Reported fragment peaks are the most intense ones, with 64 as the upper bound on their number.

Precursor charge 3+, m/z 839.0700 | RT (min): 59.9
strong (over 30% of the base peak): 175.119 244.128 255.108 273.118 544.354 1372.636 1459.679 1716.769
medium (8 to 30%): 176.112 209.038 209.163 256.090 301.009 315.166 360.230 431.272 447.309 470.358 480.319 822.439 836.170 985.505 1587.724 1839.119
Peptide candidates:
1) NGTVSGVAIEQSSGNEYYDLAGKR 0.90
Mods: none
Elemental formula: C106H167N31O40
Precursor mass error: -4.2 ppm
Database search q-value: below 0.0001
Protein match: TonB protein (NITMOv2_3698, A0A0K2GGK2)
What each peak is: 175.119 y1+, 244.128 int. VSG, 255.108 b3-H2O+, 256.090 b3-NH3+, 273.118 b3+, 315.166 int. SGVA, 360.230 y3+, 431.272 y4+, 544.354 y5+, 822.439 y7+, 985.505 y8+, 1372.636 y12+, 1459.679 y13+, 1587.724 y14+, 1716.769 y15+

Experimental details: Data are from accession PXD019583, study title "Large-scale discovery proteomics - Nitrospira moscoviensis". The sample comes from Nitrospira moscoviensis. Sample details: run type: fraction series; strain: M-1; genome: NZ_CP011801.1; material: cells; medium: NOB mineral salts medium with nitrite; setting: membrane bioreactor, steady state; extract: soluble protein fraction, high pH reversed-phase fractionated; fraction: high pH fraction 8. The proteins were cleaved with trypsin. The spectra were recorded on Q Exactive.